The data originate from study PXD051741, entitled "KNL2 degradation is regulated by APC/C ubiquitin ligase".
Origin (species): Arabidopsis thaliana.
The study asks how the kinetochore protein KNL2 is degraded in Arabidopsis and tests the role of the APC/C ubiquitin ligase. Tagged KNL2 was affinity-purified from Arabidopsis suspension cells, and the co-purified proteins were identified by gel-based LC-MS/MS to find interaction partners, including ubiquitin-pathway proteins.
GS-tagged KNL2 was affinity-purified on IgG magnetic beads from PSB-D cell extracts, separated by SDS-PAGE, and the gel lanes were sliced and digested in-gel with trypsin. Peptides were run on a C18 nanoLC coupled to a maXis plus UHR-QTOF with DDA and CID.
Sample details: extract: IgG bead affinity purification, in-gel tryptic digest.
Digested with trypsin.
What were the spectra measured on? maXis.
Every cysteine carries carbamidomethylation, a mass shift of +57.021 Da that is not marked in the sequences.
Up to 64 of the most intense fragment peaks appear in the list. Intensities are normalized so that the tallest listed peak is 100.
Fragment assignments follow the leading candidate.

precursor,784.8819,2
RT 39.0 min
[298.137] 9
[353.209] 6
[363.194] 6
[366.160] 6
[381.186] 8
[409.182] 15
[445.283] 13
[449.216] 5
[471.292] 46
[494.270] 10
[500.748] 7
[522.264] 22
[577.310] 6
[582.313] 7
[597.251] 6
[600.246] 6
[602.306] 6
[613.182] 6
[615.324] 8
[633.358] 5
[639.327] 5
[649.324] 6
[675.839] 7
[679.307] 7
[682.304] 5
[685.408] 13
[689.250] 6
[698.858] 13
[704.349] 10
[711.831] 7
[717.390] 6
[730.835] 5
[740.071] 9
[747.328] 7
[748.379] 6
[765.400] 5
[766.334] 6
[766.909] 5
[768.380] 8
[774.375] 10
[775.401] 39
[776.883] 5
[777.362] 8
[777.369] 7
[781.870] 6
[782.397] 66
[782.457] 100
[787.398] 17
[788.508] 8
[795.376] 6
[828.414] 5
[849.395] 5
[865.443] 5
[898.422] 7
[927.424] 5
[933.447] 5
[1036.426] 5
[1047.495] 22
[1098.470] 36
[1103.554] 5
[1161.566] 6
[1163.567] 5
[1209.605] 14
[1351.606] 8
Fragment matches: 471.292 y5 | 1098.470 b10 | 1047.495 y10 | 522.264 b5 | 409.182 b4 | 698.858 y13²⁺ | 774.375 y8 | 494.270 a5 | 381.186 a4 | 1351.606 b13 | 777.369 b7-H2O | 711.831 b14²⁺ | 649.324 y12²⁺ | 795.376 b7 | 682.304 b6
Match: GDVHICLMGDPGVAK
Chance of being right: 99%
Mods: only the fixed ones
Calculated monoisotopic mass: 1567.7487 Da
Intensity explained: 30%
Bond coverage: 9 of 14
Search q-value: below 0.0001
Observed mass: 1567.749 Da
Residues the ladder does not order: G1-D2, M8-D10, P11-V13